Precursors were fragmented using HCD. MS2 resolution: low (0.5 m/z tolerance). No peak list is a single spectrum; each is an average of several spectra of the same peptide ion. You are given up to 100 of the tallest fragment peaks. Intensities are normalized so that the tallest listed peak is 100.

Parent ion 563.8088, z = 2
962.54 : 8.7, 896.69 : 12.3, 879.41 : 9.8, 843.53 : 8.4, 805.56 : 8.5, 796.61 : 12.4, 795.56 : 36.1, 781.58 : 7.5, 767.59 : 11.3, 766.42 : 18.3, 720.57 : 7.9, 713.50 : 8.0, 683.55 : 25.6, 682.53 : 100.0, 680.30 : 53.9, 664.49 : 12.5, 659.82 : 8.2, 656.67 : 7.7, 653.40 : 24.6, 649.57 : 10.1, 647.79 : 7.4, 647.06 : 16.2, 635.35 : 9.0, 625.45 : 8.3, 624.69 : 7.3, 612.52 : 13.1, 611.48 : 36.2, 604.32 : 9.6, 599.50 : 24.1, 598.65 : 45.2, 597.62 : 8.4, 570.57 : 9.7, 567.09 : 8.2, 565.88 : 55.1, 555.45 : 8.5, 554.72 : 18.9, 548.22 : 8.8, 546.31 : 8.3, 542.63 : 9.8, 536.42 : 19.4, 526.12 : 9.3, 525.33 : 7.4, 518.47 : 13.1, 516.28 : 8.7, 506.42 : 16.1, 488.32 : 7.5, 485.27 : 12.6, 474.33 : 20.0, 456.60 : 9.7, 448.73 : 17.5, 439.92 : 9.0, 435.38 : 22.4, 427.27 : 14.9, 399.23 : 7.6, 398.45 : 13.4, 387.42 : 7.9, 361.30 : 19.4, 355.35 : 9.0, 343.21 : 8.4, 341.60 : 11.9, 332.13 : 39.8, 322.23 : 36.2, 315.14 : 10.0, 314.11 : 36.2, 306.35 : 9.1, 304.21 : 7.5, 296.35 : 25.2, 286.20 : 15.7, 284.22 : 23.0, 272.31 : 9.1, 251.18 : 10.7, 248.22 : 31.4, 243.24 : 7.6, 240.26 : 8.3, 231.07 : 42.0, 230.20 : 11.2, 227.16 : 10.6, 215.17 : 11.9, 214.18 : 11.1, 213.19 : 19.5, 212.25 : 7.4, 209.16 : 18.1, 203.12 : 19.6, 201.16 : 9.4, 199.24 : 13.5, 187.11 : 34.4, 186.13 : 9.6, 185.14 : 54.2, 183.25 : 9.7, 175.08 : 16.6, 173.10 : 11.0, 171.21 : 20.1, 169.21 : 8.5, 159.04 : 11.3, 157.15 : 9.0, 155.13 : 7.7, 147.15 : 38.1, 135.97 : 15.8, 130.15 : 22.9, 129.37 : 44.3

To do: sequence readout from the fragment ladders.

The precursor at m/z 563.8088 with charge 2+ has a neutral mass of 1125.603 Da.

From a start of water plus a proton (19.018), the y ions read from the C-terminal end:
y1 147.15: +128.13 = K/Q
y2 248.22: +101.07 = T
y3 361.30: +113.08 = L/I
y4 474.33: +113.03 = L/I
y5 611.48: +137.15 = H
y6 682.53: +71.05 = A
y7 795.56: +113.03 = L/I
y8 896.69: +101.13 = T
Subtract the last y ion from the whole peptide (MH+): 229.92 = perhaps D + D, or E + T, or M + V (order unknown)

For the b series, read from the N-terminus and start from a proton (1.007):
b2 231.07: +230.06 = perhaps D + D, or E + T, or M + V (order unknown)
b3 332.13: +101.06 = T
b5 516.28: +184.15 = perhaps A + L/I, or P + S (order unknown)
b6 653.40: +137.12 = H
b7 766.42: +113.02 = L/I
b8 879.41: +112.99 = L/I
MH+ less water exceeds the last b ion by 229.19, corresponding to perhaps D + N, or K/Q + T (order unknown)

Combined: <gap 230.06>TLAHLLT(K/Q). These steps give only the mass of each gap. Mass does not tell L from I, so L stands for either.

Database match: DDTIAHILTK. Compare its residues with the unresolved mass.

230.06 = DD (calculated 230.054)
Total: 1125.603 Da calculated, 1125.603 Da from the precursor.

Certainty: near certain, 99%
Labelled peaks:
  147.15 y1
  203.12 a2
  213.19 b2-H2O
  230.20 y2-H2O
  231.07 b2
  248.22 y2
  304.21 a3
  306.35 y5²⁺
  314.11 b3-H2O
  332.13 b3
  361.30 y3
  398.45 y7²⁺
  427.27 b4-H2O
  474.33 y4
  488.32 a5
  516.28 b5
  611.48 y5
  612.52 y5 13C
  635.35 b6-H2O
  653.40 b6
  664.49 y6-H2O
  682.53 y6
  683.55 y6 13C
  766.42 b7
  767.59 b7 13C
  795.56 y7
  796.61 y7 13C
  879.41 b8
  896.69 y8
  962.54 b9-H2O